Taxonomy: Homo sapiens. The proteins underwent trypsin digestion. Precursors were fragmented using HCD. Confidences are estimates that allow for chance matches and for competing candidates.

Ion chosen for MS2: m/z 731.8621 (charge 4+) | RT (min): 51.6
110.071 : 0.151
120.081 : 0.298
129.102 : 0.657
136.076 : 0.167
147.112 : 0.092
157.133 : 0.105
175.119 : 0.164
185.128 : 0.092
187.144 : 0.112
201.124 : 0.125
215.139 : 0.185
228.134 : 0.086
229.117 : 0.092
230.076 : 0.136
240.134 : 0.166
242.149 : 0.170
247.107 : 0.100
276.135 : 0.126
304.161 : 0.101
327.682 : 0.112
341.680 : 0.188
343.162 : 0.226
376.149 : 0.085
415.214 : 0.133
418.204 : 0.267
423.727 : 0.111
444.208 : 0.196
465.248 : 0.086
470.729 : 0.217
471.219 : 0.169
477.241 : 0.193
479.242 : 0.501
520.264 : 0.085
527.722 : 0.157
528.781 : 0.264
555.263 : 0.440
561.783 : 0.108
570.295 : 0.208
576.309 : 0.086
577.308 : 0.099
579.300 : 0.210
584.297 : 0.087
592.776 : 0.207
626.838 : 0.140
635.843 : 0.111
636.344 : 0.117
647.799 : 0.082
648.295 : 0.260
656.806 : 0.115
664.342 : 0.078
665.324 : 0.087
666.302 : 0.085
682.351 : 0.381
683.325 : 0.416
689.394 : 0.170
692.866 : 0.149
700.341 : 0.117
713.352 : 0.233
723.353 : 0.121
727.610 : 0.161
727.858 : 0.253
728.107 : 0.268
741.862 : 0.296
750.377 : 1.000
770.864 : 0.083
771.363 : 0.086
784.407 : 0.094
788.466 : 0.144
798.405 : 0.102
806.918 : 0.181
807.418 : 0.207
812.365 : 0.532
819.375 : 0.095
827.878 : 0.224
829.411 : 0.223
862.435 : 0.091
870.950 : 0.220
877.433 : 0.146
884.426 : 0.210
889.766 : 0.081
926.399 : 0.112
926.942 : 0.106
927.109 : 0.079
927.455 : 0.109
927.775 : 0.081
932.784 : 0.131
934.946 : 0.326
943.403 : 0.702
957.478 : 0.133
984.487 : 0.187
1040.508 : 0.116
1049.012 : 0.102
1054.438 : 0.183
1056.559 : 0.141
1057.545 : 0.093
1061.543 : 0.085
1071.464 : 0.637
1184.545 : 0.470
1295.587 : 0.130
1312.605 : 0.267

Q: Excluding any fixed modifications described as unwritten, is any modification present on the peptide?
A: None.

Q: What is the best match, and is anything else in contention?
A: KEVTSHFQVTLNDIQLQMEQHNER, probability 0.99

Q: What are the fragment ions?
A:
| m/z | ion |
|---|---|
| 175.119 | y1 |
| 304.161 | y2 |
| 418.204 | y3 |
| 555.263 | y4 |
| 683.325 | y5 |
| 812.365 | y6 |
| 943.403 | y7 |
| 1071.464 | y8 |
| 1184.545 | y9 |
| 592.776 | y9^2 |
| 1312.605 | y10 |
| 656.806 | y10^2 |
| 713.352 | y11^2 |
| 770.864 | y12^2 |
| 827.878 | y13^2 |
| 884.426 | y14^2 |
| 934.946 | y15^2 |
| 984.487 | y16^2 |
| 889.766 | y22^3 |
| 932.784 | y23^3 |
| 682.351 | b6 |
| 341.680 | b6^2 |
| 415.214 | b7^2 |
| 957.478 | b8 |
| 479.242 | b8^2 |
| 528.781 | b9^2 |
| 579.300 | b10^2 |
| 635.843 | b11^2 |
| 692.866 | b12^2 |
| 750.377 | b13^2 |
| 806.918 | b14^2 |
| 870.950 | b15^2 |
| 1054.438 | y8-NH3 |
| 527.722 | y8-NH3^2 |
| 1295.587 | y10-NH3 |
| 647.799 | y10-H2O^2 |
| 648.295 | y10-NH3^2 |
| 819.375 | y13-NH3^2 |
| 240.134 | b2-H2O |
| 664.342 | b6-H2O |
| 665.324 | b6-NH3 |
| 470.729 | b8-NH3^2 |
| 520.264 | b9-NH3^2 |
| 570.295 | b10-H2O^2 |
| 626.838 | b11-H2O^2 |
| 741.862 | b13-NH3^2 |
| 798.405 | b14-NH3^2 |
| 862.435 | b15-NH3^2 |
| 727.610 | parent-NH3^4 |
| 187.144 | int(TL-CO) |
| 201.124 | int(VT) |
| 215.139 | int(TL) |
| 228.134 | int(QV) |
| 229.117 | int(EV) |
| 230.076 | int(ND) |
| 242.149 | int(IQ) |
| 276.135 | int(FQ) |
| 343.162 | int(LND) |
| 444.208 | int(TLND) |
| 471.219 | int(NDIQ) |
| 110.071 | H immonium |
| 120.081 | F immonium |
| 636.344 | b11^2 13C |
| 727.858 | parent-NH3^4 13C |
| 728.107 | parent-NH3^4 13C2 |
| 771.363 | y12^2 13C |
| 807.418 | b14^2 13C |

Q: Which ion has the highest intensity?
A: Assignment for m/z 750.377: b13^2, i.e. the first 13 residues (KEVTSHFQVTLND), charge 2+.

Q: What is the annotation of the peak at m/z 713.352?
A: m/z 713.352: y11^2, the last 11 residues (IQLQMEQHNER), charge 2+.

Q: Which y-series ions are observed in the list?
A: y1, y2, y3, y4, y5, y6, y7, y8, y9, y10, y11, y12, y13, y14, y15, y16, y22 and y23.